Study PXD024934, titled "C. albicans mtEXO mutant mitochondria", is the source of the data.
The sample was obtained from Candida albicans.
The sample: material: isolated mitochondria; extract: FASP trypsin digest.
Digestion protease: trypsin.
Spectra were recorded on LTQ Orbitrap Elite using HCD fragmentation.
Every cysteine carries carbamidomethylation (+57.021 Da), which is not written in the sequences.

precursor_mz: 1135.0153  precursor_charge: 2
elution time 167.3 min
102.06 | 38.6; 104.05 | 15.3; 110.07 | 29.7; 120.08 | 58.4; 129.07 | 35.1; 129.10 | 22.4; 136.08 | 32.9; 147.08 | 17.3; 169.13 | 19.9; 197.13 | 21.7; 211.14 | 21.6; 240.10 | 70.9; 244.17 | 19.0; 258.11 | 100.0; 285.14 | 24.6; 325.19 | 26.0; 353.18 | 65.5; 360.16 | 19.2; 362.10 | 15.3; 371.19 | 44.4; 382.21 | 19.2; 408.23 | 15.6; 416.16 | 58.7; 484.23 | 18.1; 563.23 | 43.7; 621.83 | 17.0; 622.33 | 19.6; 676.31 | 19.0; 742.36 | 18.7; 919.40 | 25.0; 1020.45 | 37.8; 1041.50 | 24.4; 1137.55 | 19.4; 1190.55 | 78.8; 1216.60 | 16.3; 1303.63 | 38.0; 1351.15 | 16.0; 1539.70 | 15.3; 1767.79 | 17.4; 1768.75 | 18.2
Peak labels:
ion	m/z
a1+	102.06
imm. M	104.05
imm. H	110.07
imm. F	120.08
b2-H2O+	240.10
b2+	258.11
int FH	285.14
b3-H2O+	353.18
int LMD	360.16
int MDD	362.10
b3+	371.19
y3+	416.16
b4-H2O+	484.23
y4+	563.23
y5+	676.31
y8+	919.40
y9+	1020.45
y11+	1190.55
y12+	1303.63
y16+	1767.79
Best candidate: EQLMDDSFIGLTGGEIFHEM (99%)
Modified residues: none | Theoretical neutral mass: 2268.0079 Da | Precursor mass error: +3.6 ppm | Bond coverage: 10 of 19 | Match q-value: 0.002 | Precursor neutral mass: 2268.016 Da | Specificity: one end was not made by the enzyme | Order not shown by the fragments: E1-Q2, D5-F8, G10-L11, G13-E15, H18-M20